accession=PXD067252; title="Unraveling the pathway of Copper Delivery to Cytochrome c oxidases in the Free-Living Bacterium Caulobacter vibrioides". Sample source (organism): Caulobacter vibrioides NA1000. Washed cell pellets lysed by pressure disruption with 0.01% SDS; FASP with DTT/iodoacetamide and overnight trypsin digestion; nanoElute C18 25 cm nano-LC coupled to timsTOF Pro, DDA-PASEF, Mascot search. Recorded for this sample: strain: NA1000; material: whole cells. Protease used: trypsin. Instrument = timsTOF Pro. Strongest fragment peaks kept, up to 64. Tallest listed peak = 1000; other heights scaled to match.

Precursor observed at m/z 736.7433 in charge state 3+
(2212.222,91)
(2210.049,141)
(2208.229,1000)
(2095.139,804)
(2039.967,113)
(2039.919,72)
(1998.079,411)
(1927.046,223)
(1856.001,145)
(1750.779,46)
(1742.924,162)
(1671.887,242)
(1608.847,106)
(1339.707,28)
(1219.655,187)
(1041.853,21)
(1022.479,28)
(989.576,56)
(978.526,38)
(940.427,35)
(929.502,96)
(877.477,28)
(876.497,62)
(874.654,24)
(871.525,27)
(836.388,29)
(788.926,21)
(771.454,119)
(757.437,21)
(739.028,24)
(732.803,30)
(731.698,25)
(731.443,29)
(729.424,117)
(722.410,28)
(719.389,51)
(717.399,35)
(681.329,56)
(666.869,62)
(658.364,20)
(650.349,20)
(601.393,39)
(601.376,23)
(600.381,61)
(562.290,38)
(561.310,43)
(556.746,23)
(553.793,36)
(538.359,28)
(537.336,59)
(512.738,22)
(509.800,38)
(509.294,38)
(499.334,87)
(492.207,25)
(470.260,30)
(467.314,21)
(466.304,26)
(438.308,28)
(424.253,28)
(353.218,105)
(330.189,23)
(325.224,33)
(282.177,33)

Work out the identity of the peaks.
499.334 y4, 600.381 y5 +T, 729.424 y6 +E, 876.497 y7 +F, 989.576 y8 +I, 719.389 y12^2, 1671.887 y14 +PH, 1742.924 y15 +A, 1856.001 y16 +I, 1927.046 y17 +A, 1998.079 y18 +A, 2095.139 y19 +P, 282.177 b3 +LPA, 353.218 b4 +A, 466.304 b5 +I, 537.336 b6 +A, 771.454 b8 +PH, 509.294 b10^2 +VF, 1219.655 b12 +SD, 666.869 b13^2 +I, 1608.847 b15 +FE, 325.224 a4, 438.308 a5, 2208.229 precursor, 424.253 PAAIA internal, 509.800 b10^2 isotope

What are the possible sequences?
LPAAIAPHVFSDIFETPVRK
Assignment confidence: secure

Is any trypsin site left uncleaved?
The chain stayed uncut after R19, which makes 1.

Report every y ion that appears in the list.
y4, y5, y6, y7, y8, y12, y14, y15, y16, y17, y18 and y19.

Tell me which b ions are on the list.
b3, b4, b5, b6, b8, b10, b12, b13 and b15.

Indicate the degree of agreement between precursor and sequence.
Since the calculated m/z is 736.7440, the error works out to -1.0 ppm.